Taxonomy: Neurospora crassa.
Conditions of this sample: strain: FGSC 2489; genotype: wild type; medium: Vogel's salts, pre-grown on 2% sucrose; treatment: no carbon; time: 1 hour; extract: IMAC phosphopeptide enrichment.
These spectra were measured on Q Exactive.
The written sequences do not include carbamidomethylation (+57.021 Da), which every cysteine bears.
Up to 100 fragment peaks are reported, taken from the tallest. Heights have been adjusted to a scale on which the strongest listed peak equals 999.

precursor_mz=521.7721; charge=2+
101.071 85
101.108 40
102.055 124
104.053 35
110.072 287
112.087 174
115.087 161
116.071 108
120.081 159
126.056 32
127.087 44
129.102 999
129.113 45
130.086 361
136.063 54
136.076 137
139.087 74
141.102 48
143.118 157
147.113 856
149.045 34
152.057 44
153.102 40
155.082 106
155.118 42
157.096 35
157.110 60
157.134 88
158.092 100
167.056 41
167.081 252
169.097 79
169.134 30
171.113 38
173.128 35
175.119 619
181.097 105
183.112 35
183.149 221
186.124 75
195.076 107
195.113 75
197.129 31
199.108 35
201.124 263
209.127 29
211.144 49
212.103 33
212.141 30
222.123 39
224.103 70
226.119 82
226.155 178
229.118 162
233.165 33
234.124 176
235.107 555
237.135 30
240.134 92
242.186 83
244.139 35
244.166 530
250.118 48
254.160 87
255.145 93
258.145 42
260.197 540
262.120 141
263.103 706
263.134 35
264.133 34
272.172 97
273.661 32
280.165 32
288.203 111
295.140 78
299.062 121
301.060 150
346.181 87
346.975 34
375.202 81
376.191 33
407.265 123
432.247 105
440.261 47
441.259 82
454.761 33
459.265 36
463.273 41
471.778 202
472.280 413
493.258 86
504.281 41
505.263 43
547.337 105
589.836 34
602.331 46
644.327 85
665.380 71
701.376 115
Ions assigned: nothing assigned
Call: unidentified
Precursor neutral mass: 1041.530 Da